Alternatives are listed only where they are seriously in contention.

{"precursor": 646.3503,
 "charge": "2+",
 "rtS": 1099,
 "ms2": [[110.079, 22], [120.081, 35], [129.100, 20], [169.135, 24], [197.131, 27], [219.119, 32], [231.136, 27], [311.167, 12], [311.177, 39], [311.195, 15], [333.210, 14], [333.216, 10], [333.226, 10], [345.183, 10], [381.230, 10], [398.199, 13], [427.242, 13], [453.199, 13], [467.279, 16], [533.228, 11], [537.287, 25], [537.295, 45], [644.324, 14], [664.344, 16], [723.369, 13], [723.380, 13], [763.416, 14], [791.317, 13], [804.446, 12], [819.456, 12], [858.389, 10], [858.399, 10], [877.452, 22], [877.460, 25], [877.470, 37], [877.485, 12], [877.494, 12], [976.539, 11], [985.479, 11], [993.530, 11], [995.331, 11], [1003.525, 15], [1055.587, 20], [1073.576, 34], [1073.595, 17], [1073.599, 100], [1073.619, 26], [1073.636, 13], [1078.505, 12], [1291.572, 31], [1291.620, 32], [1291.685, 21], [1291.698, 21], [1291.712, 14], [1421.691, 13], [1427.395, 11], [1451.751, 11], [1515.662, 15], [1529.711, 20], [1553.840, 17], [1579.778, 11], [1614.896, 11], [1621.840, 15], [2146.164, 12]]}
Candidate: FAPVNVTTEVKS
Estimated probability: 99%
Modified residues: none
Chemical formula: C58H94N14O19
Theoretical neutral mass: 1290.6820 Da
Explained intensity: 22%
Backbone bonds with an ion: 6 of 11
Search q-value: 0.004
Observed mass: 1290.686 Da
Labelled peaks: 120.081 -> imm. F; 219.119 -> b(2); 333.216 -> y(3); 537.295 -> y(10)++; 664.344 -> y(6); 763.416 -> y(7); 877.460 -> y(8); 976.539 -> y(9); 1055.587 -> y(10)-H2O; 1073.576 -> y(10); 1291.685 -> precursor

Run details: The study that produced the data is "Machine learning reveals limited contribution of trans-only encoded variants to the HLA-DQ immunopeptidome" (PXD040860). The material is from Homo sapiens. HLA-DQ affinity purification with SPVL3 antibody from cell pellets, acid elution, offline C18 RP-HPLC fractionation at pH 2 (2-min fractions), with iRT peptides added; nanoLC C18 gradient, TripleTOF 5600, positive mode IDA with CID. Conditions of this sample: run type: fraction series; strain: IHW09100; material: HLA-homozygous B lymphoblastoid cells; medium: RPMI with 15% fetal bovine serum and sodium pyruvate; extract: HLA-DQ-bound peptides (SPVL3 antibody affinity eluate); fraction: RP-HPLC fraction 19. The peptides were not produced by a protease digestion step. Source instrument: TripleTOF 5600.